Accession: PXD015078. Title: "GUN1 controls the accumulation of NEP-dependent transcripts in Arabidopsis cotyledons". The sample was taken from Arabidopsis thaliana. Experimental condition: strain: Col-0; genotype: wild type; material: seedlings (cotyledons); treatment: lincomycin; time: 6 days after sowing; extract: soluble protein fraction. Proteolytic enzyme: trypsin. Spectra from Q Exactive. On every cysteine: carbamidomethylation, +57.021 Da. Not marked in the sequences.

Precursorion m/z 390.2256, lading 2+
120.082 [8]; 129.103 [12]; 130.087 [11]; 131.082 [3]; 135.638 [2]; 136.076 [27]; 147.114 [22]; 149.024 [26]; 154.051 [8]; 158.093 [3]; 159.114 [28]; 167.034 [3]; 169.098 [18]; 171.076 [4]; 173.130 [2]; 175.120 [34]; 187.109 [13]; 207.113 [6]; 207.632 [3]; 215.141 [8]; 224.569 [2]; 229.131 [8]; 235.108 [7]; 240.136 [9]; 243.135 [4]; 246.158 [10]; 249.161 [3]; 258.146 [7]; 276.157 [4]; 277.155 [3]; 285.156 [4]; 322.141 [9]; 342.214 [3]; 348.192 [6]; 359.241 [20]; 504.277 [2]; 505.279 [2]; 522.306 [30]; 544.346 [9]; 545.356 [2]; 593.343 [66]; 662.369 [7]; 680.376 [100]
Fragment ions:
136.076 → Imm-Y
158.093 → y1-NH3
159.114 → a2
169.098 → b2-H2O
175.120 → y1
187.109 → b2
207.113 → internal-AY-CO
229.131 → y2-NH3
235.108 → internal-AY
240.136 → b3-H2O
246.158 → y2
249.161 → internal-YI-CO
258.146 → b3
277.155 → internal-YI
322.141 → internal-SAY
342.214 → y3-NH3
348.192 → internal-AYI
359.241 → y3
505.279 → y4-NH3
522.306 → y4
593.343 → y5
662.369 → y6-H2O
680.376 → y6
Candidate: VSAYIAR, probability 0.99
Mods: none
Chemical formula: C35H58N10O10
Precursor mass error: +3.7 ppm
Cleavages seen: 6 of 6
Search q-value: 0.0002
Residues the ladder does not order: none